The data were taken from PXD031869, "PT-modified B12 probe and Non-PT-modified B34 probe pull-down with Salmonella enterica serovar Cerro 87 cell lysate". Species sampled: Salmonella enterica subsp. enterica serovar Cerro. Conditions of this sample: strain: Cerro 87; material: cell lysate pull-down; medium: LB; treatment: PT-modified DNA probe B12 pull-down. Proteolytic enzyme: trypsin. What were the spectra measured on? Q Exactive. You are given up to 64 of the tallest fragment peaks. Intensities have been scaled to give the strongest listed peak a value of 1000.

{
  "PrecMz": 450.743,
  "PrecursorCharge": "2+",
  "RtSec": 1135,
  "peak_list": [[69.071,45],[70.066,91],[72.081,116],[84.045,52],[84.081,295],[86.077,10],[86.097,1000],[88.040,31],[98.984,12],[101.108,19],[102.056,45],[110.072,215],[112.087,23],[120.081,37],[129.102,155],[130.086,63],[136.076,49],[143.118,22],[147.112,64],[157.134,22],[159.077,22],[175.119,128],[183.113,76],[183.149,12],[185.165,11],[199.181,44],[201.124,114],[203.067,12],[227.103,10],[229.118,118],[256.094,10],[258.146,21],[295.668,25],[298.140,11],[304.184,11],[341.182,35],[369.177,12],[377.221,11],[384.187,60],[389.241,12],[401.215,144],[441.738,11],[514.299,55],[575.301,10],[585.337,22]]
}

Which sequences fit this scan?
VTDAIPER
Chance of being right: 0.99
Alternative assignments: nothing close

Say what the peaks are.
70.066 immonium P | 72.081 immonium V | 84.045 immonium E-H2O | 86.097 immonium L/I | 88.040 immonium D | 102.056 immonium E | 112.087 immonium R-NH3 | 175.119 y_1 | 183.113 b_2-H2O | 201.124 b_2 | 227.103 PE internal | 298.140 b_3-H2O | 369.177 b_4-H2O | 384.187 y_3-NH3 | 401.215 y_3 | 441.738 precursor-H2O(2+) | 514.299 y_4 | 585.337 y_5

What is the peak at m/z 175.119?
The ion at m/z 175.119 is y_1, corresponding to the last residue (R), charge 1+.

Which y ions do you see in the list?
y1, y3, y4 and y5.